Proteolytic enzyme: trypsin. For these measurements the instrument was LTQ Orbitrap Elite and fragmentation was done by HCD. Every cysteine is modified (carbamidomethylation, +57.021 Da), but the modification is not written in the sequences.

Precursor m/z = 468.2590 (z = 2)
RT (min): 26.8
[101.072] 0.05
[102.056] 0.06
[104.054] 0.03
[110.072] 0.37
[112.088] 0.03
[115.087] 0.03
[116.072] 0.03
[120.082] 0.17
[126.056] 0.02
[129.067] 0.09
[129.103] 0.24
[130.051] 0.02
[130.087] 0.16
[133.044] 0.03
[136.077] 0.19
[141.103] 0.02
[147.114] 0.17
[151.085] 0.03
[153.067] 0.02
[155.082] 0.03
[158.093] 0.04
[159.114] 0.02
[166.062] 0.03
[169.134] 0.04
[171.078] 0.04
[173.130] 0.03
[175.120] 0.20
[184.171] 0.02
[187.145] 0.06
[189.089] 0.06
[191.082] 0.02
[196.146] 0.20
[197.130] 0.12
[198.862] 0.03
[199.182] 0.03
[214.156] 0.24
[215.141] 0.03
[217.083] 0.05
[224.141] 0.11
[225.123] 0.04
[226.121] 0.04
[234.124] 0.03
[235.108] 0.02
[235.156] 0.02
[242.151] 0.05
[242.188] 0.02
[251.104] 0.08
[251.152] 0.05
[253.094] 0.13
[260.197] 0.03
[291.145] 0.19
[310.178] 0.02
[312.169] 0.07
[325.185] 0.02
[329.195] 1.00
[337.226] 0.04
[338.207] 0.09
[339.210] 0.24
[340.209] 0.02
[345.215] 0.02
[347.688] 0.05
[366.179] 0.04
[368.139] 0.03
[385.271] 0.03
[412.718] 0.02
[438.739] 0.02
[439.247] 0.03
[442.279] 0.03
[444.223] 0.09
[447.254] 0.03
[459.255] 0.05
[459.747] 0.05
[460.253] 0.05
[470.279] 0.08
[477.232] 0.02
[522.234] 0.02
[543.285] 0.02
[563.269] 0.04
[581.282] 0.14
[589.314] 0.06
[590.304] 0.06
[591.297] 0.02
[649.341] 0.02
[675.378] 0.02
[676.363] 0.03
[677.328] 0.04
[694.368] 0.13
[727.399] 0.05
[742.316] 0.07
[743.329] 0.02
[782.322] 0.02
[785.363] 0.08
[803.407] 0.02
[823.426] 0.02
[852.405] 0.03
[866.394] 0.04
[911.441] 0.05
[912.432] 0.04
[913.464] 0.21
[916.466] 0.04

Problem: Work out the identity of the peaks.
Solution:
329.195	y3
110.072	imm(H)
214.156	a2
175.120	y1
291.145	y5²⁺
581.282	y5
253.094	internal HD
694.368	y6
224.141	b2-H2O
338.207	b3-NH3
444.223	y4
312.169	y3-NH3
589.314	b5-H2O
242.151	b2
101.072	a1
251.152	internal IH
347.688	y6²⁺
459.747	p-NH3²⁺
459.255	p-H2O²⁺
158.093	y1-NH3
366.179	internal IHD
563.269	y5-H2O
337.226	b3-H2O
225.123	b2-NH3
155.082	internal PG
112.088	imm(R-NH3)
676.363	y6-H2O

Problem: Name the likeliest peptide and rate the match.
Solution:
1. QIIHDPGR | 0.99

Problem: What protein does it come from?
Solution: Large ribosomal subunit protein uL2 (RPL2, A0A1D8PF08), residues 47 to 54.